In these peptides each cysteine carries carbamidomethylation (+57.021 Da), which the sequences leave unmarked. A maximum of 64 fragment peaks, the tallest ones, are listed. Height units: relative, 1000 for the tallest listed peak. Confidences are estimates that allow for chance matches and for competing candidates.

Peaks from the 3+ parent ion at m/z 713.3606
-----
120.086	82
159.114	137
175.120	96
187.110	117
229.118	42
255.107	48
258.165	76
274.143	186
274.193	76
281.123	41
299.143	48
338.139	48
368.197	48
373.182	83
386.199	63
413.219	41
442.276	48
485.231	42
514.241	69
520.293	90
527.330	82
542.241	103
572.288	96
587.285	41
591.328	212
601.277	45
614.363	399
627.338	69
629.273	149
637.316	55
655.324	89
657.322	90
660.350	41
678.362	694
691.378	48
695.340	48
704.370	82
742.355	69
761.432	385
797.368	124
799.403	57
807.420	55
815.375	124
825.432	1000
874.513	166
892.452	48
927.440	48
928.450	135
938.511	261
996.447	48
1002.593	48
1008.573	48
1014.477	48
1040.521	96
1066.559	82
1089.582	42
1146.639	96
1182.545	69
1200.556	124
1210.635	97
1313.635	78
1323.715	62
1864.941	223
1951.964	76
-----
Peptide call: SVSPGGSGWLGSQLFSAM(ox)VVR
Estimated confidence: 99%
Modifications: oxidation on M18 | Monoisotopic mass: 2137.0626 Da | Mass error: -1.2 ppm | Matched intensity: 70% | Backbone bonds with an ion: 12 of 20 | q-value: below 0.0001 | Measured neutral mass: 2137.060 Da | Order not fixed by the main ion series: S1-V2, P4-G6, S7-W9, G11-S12, M18-V20
Identified fragments:
  175.12 y1+
  520.29 y4+
  591.33 y5+
  678.36 y6+
  825.43 y7+
  413.22 y7++
  938.51 y8+
  1066.56 y9+
  1210.64 y11+
  1323.72 y12+
  1864.94 y18+
  1951.96 y19+
  187.11 b2+
  274.14 b3+
  485.23 b6+
  815.38 b9+
  928.45 b10+
  1200.56 b13+
  1313.64 b14+
  527.33 y5-CH4SO+
  614.36 y6-CH4SO+
  660.35 y6-H2O+
  761.43 y7-CH4SO+
  807.42 y7-H2O+
  874.51 y8-CH4SO+
  797.37 b9-H2O+
  1182.55 b13-H2O+
  159.11 a2+
  542.24 internal-PGGSGW

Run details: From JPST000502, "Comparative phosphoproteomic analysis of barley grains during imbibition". Sample conditions: organism: Hordeum vulgare; strain: Golden Promise; material: embryo; extract: phosphopeptide enrichment (HAMMOC, titania). The proteins underwent trypsin digestion. The instrument used was TripleTOF 5600.